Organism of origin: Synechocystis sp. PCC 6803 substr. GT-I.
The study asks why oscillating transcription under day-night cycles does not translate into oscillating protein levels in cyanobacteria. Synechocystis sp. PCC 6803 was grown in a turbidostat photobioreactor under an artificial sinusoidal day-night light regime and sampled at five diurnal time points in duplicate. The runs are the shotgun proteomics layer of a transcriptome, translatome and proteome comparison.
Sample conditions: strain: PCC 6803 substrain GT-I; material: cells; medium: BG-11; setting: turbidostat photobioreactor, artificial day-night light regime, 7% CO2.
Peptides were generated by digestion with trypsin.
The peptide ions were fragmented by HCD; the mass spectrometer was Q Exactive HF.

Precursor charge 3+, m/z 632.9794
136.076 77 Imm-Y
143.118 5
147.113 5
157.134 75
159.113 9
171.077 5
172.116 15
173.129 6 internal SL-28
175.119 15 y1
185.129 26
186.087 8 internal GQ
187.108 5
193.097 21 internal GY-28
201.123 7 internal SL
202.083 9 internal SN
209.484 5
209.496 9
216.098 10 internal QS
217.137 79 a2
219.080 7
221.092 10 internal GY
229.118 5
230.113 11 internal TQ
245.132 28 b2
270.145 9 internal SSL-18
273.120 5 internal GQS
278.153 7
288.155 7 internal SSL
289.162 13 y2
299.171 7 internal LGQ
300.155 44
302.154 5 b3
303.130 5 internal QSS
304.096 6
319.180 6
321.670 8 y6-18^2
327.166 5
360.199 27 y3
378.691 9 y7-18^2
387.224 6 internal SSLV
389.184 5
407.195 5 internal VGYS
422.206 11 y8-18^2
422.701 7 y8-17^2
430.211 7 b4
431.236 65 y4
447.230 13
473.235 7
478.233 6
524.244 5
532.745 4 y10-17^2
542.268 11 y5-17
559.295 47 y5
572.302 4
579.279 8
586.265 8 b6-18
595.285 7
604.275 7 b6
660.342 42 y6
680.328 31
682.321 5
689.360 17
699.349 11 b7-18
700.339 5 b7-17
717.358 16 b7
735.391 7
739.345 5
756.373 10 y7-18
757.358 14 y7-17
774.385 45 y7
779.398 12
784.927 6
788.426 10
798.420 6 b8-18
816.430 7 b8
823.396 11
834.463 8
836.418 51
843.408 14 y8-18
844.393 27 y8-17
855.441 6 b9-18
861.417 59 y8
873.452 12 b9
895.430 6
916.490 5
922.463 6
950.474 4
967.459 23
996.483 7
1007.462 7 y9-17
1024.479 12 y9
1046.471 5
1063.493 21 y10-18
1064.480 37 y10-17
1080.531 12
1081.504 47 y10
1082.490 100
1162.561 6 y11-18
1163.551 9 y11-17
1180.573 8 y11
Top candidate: MLGQSSLVGYSNTQAANR 99%
Theoretical neutral mass: 1895.9160 Da; Explained intensity: 61%; Backbone bonds with an ion: 15 of 17; Organism: Synechocystis sp.; Observed mass: 1895.916 Da; Order taken from the database: M1-L2